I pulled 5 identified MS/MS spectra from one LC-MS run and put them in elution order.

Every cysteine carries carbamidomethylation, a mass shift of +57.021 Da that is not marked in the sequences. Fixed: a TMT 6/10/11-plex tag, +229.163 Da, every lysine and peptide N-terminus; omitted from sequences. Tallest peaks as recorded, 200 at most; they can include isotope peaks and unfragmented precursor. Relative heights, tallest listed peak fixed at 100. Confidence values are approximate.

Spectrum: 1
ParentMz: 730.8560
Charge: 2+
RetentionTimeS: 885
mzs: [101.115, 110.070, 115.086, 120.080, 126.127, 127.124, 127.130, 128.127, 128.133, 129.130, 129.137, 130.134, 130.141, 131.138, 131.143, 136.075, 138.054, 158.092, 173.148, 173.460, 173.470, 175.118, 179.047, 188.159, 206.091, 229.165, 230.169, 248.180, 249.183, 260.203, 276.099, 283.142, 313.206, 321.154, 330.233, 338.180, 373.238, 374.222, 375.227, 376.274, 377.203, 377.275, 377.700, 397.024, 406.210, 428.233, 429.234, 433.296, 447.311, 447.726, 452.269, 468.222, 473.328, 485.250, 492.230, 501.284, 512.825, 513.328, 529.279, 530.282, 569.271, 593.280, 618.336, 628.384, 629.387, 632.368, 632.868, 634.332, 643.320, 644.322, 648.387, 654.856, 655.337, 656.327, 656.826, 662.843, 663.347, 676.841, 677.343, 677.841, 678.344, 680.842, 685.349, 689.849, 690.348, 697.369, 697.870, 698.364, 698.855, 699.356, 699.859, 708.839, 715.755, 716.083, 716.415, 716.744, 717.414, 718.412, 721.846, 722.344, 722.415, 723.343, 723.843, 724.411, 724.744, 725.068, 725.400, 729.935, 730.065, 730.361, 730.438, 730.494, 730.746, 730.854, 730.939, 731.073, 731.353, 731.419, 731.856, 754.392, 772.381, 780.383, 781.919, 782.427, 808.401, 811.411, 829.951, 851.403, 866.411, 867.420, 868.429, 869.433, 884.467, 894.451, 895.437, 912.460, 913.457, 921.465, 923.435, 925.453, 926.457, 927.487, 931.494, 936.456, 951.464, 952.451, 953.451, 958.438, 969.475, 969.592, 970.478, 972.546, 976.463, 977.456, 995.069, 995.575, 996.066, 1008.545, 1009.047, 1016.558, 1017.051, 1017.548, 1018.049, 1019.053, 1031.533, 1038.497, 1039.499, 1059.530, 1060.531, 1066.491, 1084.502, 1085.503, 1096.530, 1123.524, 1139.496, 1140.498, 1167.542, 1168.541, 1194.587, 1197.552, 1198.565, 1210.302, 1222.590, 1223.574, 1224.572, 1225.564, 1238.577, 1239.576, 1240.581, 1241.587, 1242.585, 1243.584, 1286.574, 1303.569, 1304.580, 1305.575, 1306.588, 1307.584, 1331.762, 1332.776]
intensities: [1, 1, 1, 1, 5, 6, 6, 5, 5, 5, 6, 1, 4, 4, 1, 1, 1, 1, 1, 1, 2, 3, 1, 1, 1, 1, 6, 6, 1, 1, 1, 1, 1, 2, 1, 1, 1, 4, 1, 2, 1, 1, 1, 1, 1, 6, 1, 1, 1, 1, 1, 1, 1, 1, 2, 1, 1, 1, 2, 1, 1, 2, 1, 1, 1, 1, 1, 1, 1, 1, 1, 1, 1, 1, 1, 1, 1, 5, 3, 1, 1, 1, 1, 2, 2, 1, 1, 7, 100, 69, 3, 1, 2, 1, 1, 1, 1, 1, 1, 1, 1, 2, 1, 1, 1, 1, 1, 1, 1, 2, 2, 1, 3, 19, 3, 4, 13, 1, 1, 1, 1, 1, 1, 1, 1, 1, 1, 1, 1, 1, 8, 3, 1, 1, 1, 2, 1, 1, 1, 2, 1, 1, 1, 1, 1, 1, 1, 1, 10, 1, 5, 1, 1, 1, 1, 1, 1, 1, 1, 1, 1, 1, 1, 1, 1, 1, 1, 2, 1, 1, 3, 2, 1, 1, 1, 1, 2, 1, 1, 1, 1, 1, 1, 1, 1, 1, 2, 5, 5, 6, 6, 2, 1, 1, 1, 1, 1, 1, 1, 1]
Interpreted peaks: 175.12 y1 +R; 338.18 y2 +Y; 485.25 y3 +F; 643.32 y5 +GT; 868.43 y7 +PQ; 969.48 y8 +T; 1084.50 y9 +D; 377.20 b1 +M(+15.99); 492.23 b2 +D; 593.28 b3 +T; 976.46 b7; 1123.52 b8 +F; 158.09 y1-NH3; 321.15 y2-NH3; 468.22 y3-NH3; 569.27 y4-NH3; 851.40 y7-NH3; 951.46 y8-H2O; 952.45 y8-NH3; 1066.49 y9-H2O; 428.23 b2-CH4SO; 529.28 b3-CH4SO; 754.39 b5-CH4SO; 811.41 b6-CH4SO; 912.46 b7-CH4SO; 958.44 b7-H2O; 1059.53 b8-CH4SO; 1222.59 b9-CH4SO; 698.86 parent-CH4SO²⁺; 721.85 parent-H2O²⁺; 730.85 parent²⁺; 120.08 immonium F; 136.08 immonium Y; 230.17 cleaved tag; 126.13 reporter ion; 127.12 reporter ion; 127.13 reporter ion; 128.13 reporter ion; 128.13 reporter ion; 129.13 reporter ion; 129.14 reporter ion; 130.13 reporter ion; 130.14 reporter ion; 131.14 reporter ion; 131.14 reporter ion; 429.23 b2-CH4SO isotope; 530.28 b3-CH4SO isotope; 644.32 y5 isotope; 699.36 parent-CH4SO²⁺ isotope; 699.86 parent-CH4SO²⁺ 2nd isotope; 722.34 parent-H2O²⁺ isotope; 731.35 parent²⁺ isotope; 731.86 parent²⁺ 2nd isotope; 869.43 y7 isotope; 913.46 b7-CH4SO isotope; 953.45 y8-NH3 isotope; 970.48 y8 isotope; 1060.53 b8-CH4SO isotope; 1085.50 y9 isotope
Best hit: M(+15.99)DTPQGTFYR - high
Calculated mass: 1459.6969 Da | Intensity explained: 69% | Order not fixed by the main ion series: P4-Q5, G6-T7

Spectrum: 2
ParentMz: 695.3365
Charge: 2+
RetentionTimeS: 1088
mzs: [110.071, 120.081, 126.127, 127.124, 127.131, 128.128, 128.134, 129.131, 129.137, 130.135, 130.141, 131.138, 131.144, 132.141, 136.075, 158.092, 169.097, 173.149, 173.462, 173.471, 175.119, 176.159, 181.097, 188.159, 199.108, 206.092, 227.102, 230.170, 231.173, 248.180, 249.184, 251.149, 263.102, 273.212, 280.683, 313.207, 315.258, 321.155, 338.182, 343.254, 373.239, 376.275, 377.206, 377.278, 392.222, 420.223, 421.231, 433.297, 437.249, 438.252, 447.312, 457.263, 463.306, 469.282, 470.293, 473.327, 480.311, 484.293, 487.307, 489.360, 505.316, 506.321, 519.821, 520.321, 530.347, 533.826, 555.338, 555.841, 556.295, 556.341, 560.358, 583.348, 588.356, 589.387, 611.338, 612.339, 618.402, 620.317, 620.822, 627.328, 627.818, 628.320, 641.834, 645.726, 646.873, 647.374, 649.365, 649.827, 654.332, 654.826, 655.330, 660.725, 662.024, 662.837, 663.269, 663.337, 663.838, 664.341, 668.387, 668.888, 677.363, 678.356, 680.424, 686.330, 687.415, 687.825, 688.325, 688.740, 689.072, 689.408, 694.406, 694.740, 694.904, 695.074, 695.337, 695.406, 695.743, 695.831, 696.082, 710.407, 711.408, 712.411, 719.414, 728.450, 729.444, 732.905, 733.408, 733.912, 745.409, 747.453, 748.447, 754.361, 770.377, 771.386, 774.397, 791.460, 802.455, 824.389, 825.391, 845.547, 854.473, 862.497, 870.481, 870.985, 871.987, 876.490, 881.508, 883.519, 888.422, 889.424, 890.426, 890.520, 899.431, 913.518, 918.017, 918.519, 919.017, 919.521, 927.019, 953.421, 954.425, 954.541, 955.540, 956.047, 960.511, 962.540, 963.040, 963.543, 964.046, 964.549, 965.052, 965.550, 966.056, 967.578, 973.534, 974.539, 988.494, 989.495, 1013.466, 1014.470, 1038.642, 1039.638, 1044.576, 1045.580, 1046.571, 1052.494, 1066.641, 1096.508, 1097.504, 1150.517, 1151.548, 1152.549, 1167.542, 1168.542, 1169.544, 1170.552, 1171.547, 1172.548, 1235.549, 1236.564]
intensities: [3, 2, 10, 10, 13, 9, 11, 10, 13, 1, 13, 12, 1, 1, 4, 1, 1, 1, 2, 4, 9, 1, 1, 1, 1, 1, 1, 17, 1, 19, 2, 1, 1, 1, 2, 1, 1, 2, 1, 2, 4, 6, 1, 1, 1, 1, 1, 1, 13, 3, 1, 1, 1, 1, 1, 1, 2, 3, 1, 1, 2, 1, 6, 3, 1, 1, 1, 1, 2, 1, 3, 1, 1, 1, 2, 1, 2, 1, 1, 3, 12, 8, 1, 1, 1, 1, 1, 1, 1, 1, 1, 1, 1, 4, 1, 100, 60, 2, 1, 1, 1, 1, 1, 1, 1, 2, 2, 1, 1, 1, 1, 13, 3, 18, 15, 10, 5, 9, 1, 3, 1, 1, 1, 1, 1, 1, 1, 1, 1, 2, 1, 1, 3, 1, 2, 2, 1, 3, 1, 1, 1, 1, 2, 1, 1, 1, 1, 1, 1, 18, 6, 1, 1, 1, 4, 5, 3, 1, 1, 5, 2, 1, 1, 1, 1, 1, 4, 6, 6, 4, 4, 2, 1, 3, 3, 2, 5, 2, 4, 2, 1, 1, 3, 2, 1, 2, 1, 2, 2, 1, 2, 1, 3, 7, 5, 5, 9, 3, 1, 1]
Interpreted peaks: 175.12 y1 +R; 338.18 y2 +Y; 437.25 y3 +V; 770.38 y6 +AFD; 899.43 y7 +E; 1013.47 y8 +N; 377.21 b1 +M(+15.99); 953.42 b6; 1052.49 b7 +V; 158.09 y1-NH3; 321.16 y2-NH3; 420.22 y3-NH3; 556.30 b3-CH4SO; 627.33 b4-CH4SO; 774.40 b5-CH4SO; 889.42 b6-CH4SO; 988.49 b7-CH4SO; 1151.55 b8-CH4SO; 663.34 parent-CH4SO²⁺; 686.33 parent-H2O²⁺; 695.34 parent²⁺; 120.08 immonium F; 136.08 immonium Y; 230.17 cleaved tag; 126.13 reporter ion; 127.12 reporter ion; 127.13 reporter ion; 128.13 reporter ion; 128.13 reporter ion; 129.13 reporter ion; 129.14 reporter ion; 130.14 reporter ion; 130.14 reporter ion; 131.14 reporter ion; 131.14 reporter ion; 132.14 reporter ion isotope; 231.17 cleaved tag isotope; 438.25 y3 isotope; 663.84 parent-CH4SO²⁺ isotope; 664.34 parent-CH4SO²⁺ 2nd isotope; 771.39 y6 isotope; 890.43 b6-CH4SO isotope; 954.43 b6 isotope; 989.50 b7-CH4SO isotope; 1014.47 y8 isotope; 1152.55 b8-CH4SO isotope
Best hit: M(+15.99)NEAFDVYR - high
Calculated mass: 1388.6597 Da | Intensity explained: 53% | Order not fixed by the main ion series: A4-D6

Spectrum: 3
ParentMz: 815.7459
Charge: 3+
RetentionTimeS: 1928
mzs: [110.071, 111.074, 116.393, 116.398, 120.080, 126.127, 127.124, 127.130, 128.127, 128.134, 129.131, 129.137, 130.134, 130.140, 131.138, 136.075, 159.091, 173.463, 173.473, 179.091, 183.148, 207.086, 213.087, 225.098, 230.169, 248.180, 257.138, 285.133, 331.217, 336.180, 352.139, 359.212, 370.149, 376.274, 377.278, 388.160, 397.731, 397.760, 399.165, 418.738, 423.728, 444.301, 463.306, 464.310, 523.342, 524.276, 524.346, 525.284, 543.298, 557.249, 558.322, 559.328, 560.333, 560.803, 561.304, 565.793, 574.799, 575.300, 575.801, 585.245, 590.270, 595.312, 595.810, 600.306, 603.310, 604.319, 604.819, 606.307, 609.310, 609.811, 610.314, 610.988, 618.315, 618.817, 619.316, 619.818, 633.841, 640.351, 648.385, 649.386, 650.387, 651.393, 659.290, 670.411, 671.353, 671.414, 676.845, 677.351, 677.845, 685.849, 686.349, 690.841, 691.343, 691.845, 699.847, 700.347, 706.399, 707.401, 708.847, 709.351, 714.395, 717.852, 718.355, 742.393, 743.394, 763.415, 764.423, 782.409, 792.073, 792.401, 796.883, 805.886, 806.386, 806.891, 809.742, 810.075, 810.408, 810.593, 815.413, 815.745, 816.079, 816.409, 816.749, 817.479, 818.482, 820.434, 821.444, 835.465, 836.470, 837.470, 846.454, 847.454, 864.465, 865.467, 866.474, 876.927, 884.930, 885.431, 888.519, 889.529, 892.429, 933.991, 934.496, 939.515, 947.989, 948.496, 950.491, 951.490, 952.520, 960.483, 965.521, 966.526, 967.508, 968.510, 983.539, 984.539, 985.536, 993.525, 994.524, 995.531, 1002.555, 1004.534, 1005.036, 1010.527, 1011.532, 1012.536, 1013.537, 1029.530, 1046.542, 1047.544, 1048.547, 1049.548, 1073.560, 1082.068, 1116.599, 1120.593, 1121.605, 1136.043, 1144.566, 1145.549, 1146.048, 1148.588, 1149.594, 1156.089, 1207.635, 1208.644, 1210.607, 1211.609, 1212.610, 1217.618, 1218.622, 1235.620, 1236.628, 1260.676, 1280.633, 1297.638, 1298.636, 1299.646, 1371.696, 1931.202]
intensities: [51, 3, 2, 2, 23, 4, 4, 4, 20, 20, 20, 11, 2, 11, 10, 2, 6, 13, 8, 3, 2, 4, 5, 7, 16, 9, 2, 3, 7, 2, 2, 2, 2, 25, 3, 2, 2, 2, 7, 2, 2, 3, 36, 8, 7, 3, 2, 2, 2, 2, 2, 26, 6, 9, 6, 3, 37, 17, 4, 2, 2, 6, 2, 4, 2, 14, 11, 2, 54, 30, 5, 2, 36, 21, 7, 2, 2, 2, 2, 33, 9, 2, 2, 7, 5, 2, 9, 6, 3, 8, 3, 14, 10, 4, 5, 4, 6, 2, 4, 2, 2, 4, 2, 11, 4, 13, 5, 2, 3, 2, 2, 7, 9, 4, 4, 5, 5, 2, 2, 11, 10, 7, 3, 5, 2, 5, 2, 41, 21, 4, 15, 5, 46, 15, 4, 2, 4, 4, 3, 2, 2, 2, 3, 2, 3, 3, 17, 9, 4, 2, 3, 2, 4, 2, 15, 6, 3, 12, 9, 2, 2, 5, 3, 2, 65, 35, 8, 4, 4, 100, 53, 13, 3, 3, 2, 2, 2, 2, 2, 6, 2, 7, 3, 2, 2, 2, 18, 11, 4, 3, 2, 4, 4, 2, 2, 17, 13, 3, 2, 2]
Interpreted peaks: 376.27 y1 +K; 463.31 y2 +S; 649.39 y3 +W; 835.47 y4 +W; 950.49 y5 +D; 1047.54 y6 +P; 524.28 y6²⁺; 1210.61 y7 +Y; 1297.64 y8 +S; 717.85 y9²⁺ +H; 331.22 b1 +T; 444.30 b2 +I; 559.33 b3 +D; 706.40 b4 +F; 763.42 b5 +G; 864.47 b6 +T; 1011.53 b7 +F; 1148.59 b8 +H; 574.80 b8²⁺; 1235.62 b9 +S; 618.32 b9²⁺; 699.85 b10²⁺ +Y; 805.89 b12²⁺ +PD; 1029.53 y6-H2O; 708.85 y9-H2O²⁺; 846.45 b6-H2O; 993.53 b7-H2O; 565.79 b8-H2O²⁺; 1217.62 b9-H2O; 609.31 b9-H2O²⁺; 690.84 b10-H2O²⁺; 796.88 b12-H2O²⁺; 836.47 a6; 983.54 a7; 1120.59 a8; 1207.64 a9; 809.74 parent-H2O³⁺; 815.75 parent³⁺; 207.09 int(HS-H2O); 213.09 int(PD); 225.10 int(HS); 257.14 int(FH-CO); 285.13 int(FH); 370.15 int(HSY-H2O); 388.16 int(HSY); 399.17 int(PDW); 585.25 int(PDWW); 110.07 immonium H; 120.08 immonium F; 136.08 immonium Y; 159.09 immonium W; 230.17 cleaved tag; 126.13 reporter ion; 127.12 reporter ion; 127.13 reporter ion; 128.13 reporter ion; 128.13 reporter ion; 129.13 reporter ion; 129.14 reporter ion; 130.13 reporter ion; 130.14 reporter ion; 131.14 reporter ion; 111.07 immonium H isotope; 377.28 y1 isotope; 464.31 y2 isotope; 560.33 b3 isotope; 575.30 b8²⁺ isotope; 575.80 b8²⁺ 2nd isotope; 609.81 b9-H2O²⁺ isotope; 610.31 b9-H2O²⁺ 2nd isotope; 618.82 b9²⁺ isotope; 619.32 b9²⁺ 2nd isotope; 619.82 b9²⁺ 3rd isotope; 650.39 y3 isotope; 651.39 y3 2nd isotope; 691.34 b10-H2O²⁺ isotope; 691.85 b10-H2O²⁺ 2nd isotope; 700.35 b10²⁺ isotope; 707.40 b4 isotope; 709.35 y9-H2O²⁺ isotope; 718.36 y9²⁺ isotope; 764.42 b5 isotope; 806.39 b12²⁺ isotope; 806.89 b12²⁺ 2nd isotope; 810.08 parent-H2O³⁺ isotope; 810.41 parent-H2O³⁺ 2nd isotope; 816.08 parent³⁺ isotope; 816.41 parent³⁺ 2nd isotope; 816.75 parent³⁺ 3rd isotope; 837.47 a6 isotope; 847.45 b6-H2O isotope; 865.47 b6 isotope; 866.47 b6 2nd isotope; 951.49 y5 isotope; 984.54 a7 isotope; 985.54 a7 2nd isotope; 994.52 b7-H2O isotope; 995.53 b7-H2O 2nd isotope; 1012.54 b7 isotope; 1013.54 b7 2nd isotope; 1048.55 y6 isotope; 1049.55 y6 2nd isotope; 1121.61 a8 isotope; 1149.59 b8 isotope; 1208.64 a9 isotope; 1211.61 y7 isotope; 1212.61 y7 2nd isotope; 1218.62 b9-H2O isotope; 1236.63 b9 isotope; 1298.64 y8 isotope; 1299.65 y8 2nd isotope
Best hit: TIDFGTFHSYPDWWSK - very high
Calculated mass: 2444.2207 Da | Intensity explained: 81% | Order not fixed by the main ion series: none

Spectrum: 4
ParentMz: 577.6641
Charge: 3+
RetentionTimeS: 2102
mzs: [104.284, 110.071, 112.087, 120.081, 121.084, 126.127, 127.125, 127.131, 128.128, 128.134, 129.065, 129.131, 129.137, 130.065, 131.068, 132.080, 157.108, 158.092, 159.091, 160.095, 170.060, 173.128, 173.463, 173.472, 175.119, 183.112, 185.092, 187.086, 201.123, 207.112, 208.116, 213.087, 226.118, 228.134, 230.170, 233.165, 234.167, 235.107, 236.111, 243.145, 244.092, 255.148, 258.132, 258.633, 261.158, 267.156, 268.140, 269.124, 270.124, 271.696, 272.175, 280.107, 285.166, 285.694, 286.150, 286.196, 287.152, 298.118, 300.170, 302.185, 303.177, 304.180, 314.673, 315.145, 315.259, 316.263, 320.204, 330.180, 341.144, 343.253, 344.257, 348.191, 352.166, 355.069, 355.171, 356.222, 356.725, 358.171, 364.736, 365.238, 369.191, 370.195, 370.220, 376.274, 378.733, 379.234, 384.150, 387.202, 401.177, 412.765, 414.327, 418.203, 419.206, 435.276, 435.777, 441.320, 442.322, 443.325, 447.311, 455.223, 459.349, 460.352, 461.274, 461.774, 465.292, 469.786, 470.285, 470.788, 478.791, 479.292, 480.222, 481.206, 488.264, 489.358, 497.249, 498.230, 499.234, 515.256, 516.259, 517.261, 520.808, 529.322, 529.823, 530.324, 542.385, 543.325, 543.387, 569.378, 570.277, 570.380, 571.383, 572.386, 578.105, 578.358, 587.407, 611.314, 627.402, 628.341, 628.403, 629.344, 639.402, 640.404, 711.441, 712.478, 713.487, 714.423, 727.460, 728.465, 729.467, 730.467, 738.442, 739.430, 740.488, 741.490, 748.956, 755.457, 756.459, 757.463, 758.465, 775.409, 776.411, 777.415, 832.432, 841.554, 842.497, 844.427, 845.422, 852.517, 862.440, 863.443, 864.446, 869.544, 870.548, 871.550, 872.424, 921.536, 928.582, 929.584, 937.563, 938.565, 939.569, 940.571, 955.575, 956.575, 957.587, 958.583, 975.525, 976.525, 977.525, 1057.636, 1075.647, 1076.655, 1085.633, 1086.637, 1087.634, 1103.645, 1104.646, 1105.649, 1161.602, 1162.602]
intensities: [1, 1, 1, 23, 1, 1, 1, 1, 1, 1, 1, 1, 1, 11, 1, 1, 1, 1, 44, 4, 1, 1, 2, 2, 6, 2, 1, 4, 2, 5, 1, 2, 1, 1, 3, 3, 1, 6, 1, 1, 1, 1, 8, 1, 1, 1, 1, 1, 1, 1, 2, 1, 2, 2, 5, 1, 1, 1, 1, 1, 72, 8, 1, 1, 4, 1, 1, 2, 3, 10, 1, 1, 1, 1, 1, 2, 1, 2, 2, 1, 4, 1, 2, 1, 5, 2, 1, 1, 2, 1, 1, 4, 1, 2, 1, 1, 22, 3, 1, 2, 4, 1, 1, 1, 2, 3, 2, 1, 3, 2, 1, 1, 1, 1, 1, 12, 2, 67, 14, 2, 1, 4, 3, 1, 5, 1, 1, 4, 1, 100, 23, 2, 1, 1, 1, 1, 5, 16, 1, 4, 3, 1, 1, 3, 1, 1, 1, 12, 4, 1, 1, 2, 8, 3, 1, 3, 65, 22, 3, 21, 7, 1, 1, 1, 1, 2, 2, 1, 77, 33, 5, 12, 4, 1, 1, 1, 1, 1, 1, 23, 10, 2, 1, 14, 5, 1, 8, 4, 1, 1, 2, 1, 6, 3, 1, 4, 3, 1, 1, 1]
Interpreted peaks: 175.12 y1 +R; 303.18 y2 +Q; 418.20 y3 +D; 515.26 y4 +P; 258.13 y4²⁺; 628.34 y5 +I; 314.67 y5²⁺; 775.41 y6 +F; 862.44 y7 +S; 975.53 y8 +L; 488.26 y8²⁺; 1161.60 y9 +W; 343.25 b1 +I; 442.32 b2 +V; 570.38 b3 +Q; 756.46 b4 +W; 869.54 b5 +L; 956.58 b6 +S; 1103.65 b7 +F; 157.11 y1-H2O; 158.09 y1-NH3; 285.17 y2-H2O; 286.15 y2-NH3; 401.18 y3-NH3; 497.25 y4-H2O; 498.23 y4-NH3; 611.31 y5-NH3; 844.43 y7-H2O; 738.44 b4-H2O; 739.43 b4-NH3; 852.52 b5-NH3; 938.57 b6-H2O; 1085.63 b7-H2O; 315.26 a1; 414.33 a2; 542.39 a3; 728.47 a4; 928.58 a6; 1075.65 a7; 173.13 int(LS-CO); 183.11 int(LS-H2O); 185.09 int(PD-CO); 201.12 int(LS); 207.11 int(SF-CO); 213.09 int(PD); 228.13 int(VQ); 233.17 int(FI-CO); 235.11 int(SF); 244.09 int(DQ); 261.16 int(FI); 272.18 int(WL-CO); 300.17 int(WL); 315.15 int(QW); 330.18 int(LSF-H2O); 341.14 int(PDQ); 348.19 int(LSF); 369.19 int(WLS-H2O); 387.20 int(WLS); 461.27 int(LSFI); 112.09 immonium R-NH3; 120.08 immonium F; 159.09 immonium W; 230.17 cleaved tag; 126.13 reporter ion; 127.13 reporter ion; 127.13 reporter ion; 128.13 reporter ion; 128.13 reporter ion; 129.13 reporter ion; 129.14 reporter ion; 121.08 immonium F isotope; 160.10 immonium W isotope; 208.12 int(SF-CO) isotope; 234.17 int(FI-CO) isotope; 236.11 int(SF) isotope; 258.63 y4²⁺ isotope; 287.15 y2-NH3 isotope; 304.18 y2 isotope; 316.26 a1 isotope; 344.26 b1 isotope; 370.20 int(WLS-H2O) isotope; 419.21 y3 isotope; 443.33 b2 isotope; 499.23 y4-NH3 isotope; 516.26 y4 isotope; 517.26 y4 2nd isotope; 543.39 a3 isotope; 571.38 b3 isotope; 572.39 b3 2nd isotope; 629.34 y5 isotope; 729.47 a4 isotope; 730.47 a4 2nd isotope; 757.46 b4 isotope; 758.47 b4 2nd isotope; 776.41 y6 isotope; 777.42 y6 2nd isotope; 863.44 y7 isotope; 864.45 y7 2nd isotope; 870.55 b5 isotope; 871.55 b5 2nd isotope; 929.58 a6 isotope; 939.57 b6-H2O isotope; 940.57 b6-H2O 2nd isotope; 957.59 b6 isotope; 958.58 b6 2nd isotope; 976.53 y8 isotope; 977.53 y8 2nd isotope; 1076.66 a7 isotope; 1086.64 b7-H2O isotope; 1087.63 b7-H2O 2nd isotope; 1104.65 b7 isotope; 1105.65 b7 2nd isotope; 1162.60 y9 isotope
Best hit: IVQWLSFIPDQR - very high
Calculated mass: 1729.9718 Da | Intensity explained: 87% | Order not fixed by the main ion series: none

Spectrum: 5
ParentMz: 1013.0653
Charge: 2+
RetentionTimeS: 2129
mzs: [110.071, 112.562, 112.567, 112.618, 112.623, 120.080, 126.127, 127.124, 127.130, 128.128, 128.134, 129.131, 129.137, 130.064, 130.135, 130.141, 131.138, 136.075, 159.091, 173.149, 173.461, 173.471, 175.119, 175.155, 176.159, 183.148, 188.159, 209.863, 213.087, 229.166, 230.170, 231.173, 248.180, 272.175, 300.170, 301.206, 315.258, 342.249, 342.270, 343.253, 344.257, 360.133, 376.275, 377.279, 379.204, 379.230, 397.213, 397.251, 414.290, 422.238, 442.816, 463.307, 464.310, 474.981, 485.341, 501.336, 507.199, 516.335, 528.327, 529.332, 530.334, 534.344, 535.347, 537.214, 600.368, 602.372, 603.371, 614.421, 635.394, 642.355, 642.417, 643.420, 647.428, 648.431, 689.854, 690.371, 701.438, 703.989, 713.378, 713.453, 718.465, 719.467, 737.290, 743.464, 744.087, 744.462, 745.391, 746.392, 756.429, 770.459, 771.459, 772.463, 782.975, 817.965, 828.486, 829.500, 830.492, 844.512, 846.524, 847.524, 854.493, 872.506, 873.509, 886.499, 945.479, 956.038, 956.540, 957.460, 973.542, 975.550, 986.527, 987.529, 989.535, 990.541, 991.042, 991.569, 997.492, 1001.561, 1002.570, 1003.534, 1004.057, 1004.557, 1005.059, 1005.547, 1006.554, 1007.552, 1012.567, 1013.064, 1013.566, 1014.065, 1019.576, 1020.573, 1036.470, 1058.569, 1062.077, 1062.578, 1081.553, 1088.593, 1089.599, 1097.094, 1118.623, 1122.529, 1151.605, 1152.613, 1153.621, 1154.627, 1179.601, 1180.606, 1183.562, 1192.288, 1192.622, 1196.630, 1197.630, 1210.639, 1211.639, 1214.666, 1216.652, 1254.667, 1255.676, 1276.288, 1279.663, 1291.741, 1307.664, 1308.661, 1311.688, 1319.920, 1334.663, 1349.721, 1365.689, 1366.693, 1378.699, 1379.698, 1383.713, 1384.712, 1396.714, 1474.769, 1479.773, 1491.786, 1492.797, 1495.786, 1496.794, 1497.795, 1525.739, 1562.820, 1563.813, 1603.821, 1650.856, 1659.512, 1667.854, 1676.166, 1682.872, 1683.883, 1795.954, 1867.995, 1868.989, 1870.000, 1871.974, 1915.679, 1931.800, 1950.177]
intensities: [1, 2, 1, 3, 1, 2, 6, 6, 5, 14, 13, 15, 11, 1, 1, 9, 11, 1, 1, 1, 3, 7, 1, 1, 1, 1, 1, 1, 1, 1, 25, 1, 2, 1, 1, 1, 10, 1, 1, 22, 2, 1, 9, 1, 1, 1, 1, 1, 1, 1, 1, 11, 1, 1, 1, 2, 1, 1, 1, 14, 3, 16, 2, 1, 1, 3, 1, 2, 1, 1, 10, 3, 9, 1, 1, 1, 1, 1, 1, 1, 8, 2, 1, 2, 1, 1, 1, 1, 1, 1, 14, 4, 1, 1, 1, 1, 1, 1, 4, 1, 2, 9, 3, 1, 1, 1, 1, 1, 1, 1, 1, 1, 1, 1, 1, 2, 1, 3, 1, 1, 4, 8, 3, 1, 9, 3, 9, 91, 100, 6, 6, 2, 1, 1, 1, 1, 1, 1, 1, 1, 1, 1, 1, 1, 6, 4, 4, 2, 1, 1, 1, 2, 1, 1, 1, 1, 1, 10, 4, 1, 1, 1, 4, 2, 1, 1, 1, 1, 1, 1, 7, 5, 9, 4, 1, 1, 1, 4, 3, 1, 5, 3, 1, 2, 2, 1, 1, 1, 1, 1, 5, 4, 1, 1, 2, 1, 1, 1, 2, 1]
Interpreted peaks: 376.28 y1 +K; 463.31 y2 +S; 534.34 y3 +A; 647.43 y4 +I; 718.47 y5 +A; 846.52 y6 +Q; 1006.55 y7 +C; 1153.62 y8 +F; 1254.67 y9 +T; 1383.71 y10 +E; 1496.79 y11 +L; 1682.87 y12 +W; 343.25 b1 +I; 529.33 b2 +W; 642.42 b3 +L; 771.46 b4 +E; 872.51 b5 +T; 1019.58 b6 +F; 1179.60 b7 +C; 1307.66 b8 +Q; 1378.70 b9 +A; 1491.79 b10 +I; 1562.82 b11 +A; 516.34 y3-H2O; 701.44 y5-NH3; 829.50 y6-NH3; 989.54 y7-NH3; 1365.69 y10-H2O; 1479.77 y11-NH3; 854.49 b5-H2O; 1001.56 b6-H2O; 1474.77 b10-NH3; 315.26 a1; 501.34 a2; 614.42 a3; 743.46 a4; 844.51 a5; 1151.61 a7; 1279.66 a8; 1004.06 parent-H2O²⁺; 1004.56 parent-NH3²⁺; 1013.06 parent²⁺; 272.18 int(WL-CO); 300.17 int(WL); 360.13 int(CQA); 507.20 int(FCQA); 537.21 int(TFCQ); 120.08 immonium F; 159.09 immonium W; 230.17 cleaved tag; 126.13 reporter ion; 127.12 reporter ion; 127.13 reporter ion; 128.13 reporter ion; 128.13 reporter ion; 129.13 reporter ion; 129.14 reporter ion; 130.14 reporter ion; 130.14 reporter ion; 131.14 reporter ion; 231.17 cleaved tag isotope; 344.26 b1 isotope; 377.28 y1 isotope; 464.31 y2 isotope; 530.33 b2 isotope; 535.35 y3 isotope; 643.42 b3 isotope; 648.43 y4 isotope; 719.47 y5 isotope; 744.46 a4 isotope; 772.46 b4 isotope; 847.52 y6 isotope; 873.51 b5 isotope; 990.54 y7-NH3 isotope; 1002.57 b6-H2O isotope; 1005.06 parent-NH3²⁺ isotope; 1007.55 y7 isotope; 1013.57 parent²⁺ isotope; 1014.07 parent²⁺ 2nd isotope; 1020.57 b6 isotope; 1152.61 a7 isotope; 1154.63 y8 isotope; 1180.61 b7 isotope; 1255.68 y9 isotope; 1308.66 b8 isotope; 1366.69 y10-H2O isotope; 1379.70 b9 isotope; 1384.71 y10 isotope; 1492.80 b10 isotope; 1497.80 y11 isotope; 1563.81 b11 isotope; 1683.88 y12 isotope
Best hit: IWLETFCQAIASK - very high
Calculated mass: 2024.1171 Da | Intensity explained: 85% | Order not fixed by the main ion series: none

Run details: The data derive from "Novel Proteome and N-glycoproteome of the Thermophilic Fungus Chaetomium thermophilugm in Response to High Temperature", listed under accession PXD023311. This sample is of Thermochaetoides thermophila origin. Recorded for this sample: strain: CGMCC 3.17990; material: mycelium; medium: CCM medium; time: 3 days growth; temperature: 30, 50 and 55 °C mixed in one TMT set; fraction: 16. Peptides were produced with trypsin as the protease. The spectra come from Q Exactive Plus, and fragmentation was by HCD.